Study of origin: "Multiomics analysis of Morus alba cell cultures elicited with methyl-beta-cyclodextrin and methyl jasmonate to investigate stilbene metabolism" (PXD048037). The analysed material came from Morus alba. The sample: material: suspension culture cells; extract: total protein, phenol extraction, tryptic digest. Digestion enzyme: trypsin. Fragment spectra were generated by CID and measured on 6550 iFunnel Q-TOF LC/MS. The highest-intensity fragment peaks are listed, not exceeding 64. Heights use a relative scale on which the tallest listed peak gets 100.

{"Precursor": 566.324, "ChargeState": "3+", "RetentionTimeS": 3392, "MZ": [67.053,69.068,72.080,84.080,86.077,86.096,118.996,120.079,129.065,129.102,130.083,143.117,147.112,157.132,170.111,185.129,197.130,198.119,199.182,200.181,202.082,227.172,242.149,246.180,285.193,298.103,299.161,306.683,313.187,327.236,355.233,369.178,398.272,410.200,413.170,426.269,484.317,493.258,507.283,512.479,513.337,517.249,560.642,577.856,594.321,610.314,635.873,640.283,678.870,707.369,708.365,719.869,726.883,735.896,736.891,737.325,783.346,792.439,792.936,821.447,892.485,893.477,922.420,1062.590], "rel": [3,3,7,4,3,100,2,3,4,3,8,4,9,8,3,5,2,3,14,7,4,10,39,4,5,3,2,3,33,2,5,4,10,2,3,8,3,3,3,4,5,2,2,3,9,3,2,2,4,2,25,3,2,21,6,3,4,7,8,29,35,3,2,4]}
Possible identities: {"IINSDEVQSVVRPIK": "probable"}
Formula: C74H129N21O24; Theoretical neutral mass: 1695.9519 Da; Bond coverage: 6 of 14; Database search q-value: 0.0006; Measured neutral mass: 1695.950 Da
Peak labels:
86.096,Imm-L/I
735.896,y13 2+
199.182,a2
227.172,b2
147.112,y1
792.936,y14 2+ 13C
792.439,y14 2+
72.080,Imm-V
513.337,y9 2+
84.080,Imm-K-NH3
678.870,y12 2+
129.102,y1-H2O
577.856,y10 2+
560.642,p-NH3 3+
726.883,y13-H2O 2+
Another precursor seems to contribute: AGIALNSNFVK (2+, m/z 567.32): b2 129.065, b3 242.149, y2 246.180, b4 313.187, b5 426.269, y5 594.321, y6 708.365, y7 821.447, y8 892.485, y10 1062.590